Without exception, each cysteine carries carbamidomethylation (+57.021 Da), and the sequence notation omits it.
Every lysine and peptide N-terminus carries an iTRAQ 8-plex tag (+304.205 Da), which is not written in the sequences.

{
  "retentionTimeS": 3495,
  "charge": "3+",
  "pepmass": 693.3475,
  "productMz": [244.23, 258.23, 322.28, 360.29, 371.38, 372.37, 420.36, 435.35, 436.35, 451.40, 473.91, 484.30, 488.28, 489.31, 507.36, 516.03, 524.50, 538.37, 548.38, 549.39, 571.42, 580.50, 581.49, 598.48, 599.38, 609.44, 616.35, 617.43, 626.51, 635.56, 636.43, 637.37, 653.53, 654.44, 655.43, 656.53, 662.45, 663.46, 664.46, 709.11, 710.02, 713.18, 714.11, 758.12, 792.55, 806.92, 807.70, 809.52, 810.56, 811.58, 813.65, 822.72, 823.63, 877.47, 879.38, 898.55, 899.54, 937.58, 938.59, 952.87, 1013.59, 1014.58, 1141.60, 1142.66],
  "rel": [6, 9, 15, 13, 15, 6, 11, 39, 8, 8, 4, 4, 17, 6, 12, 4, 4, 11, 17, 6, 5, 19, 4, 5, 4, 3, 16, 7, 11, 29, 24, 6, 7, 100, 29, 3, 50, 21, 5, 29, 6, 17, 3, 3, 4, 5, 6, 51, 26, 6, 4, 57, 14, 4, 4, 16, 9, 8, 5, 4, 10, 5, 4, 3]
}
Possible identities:
#1 DSFPFDQQFNILM[+15.9949]R (prob. 0.99)
Formula: C87[13C]7H140N23[15N]O27S
Intensity explained: 69%
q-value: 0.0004
Observed mass: 2077.021 Da
Residues whose order the peaks leave open: P4-F5, M13-R14
Annotation:
y2	322.28
b1	420.36
y3	435.35
y3 13C	436.35
b2	507.36
y4	548.38
y4 13C	549.39
b7^2	571.42
b8-H2O^2 or a3	626.51
b8^2	635.56
b3	654.44
b3 13C	655.43
y5	662.45
y5 13C	663.46
b9^2	709.11
y11^2	713.18
y6-NH3	792.55
y6	809.52
y6 13C	810.56
b11^2	822.72
b5	898.55
b5 13C	899.54
y7	937.58
y7 13C	938.59
b6	1013.59
b6 13C	1014.58
b7	1141.60
b7 13C	1142.66

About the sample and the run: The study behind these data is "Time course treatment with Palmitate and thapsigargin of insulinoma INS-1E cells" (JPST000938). Biological source: Rattus rattus. The sample: material: INS-1E insulinoma cells; strain: INS-1E. Proteins were digested with trypsin. Note that the data were acquired on LTQ Orbitrap Velos with CID fragmentation. Fragment m/z values are accurate only to about 0.5.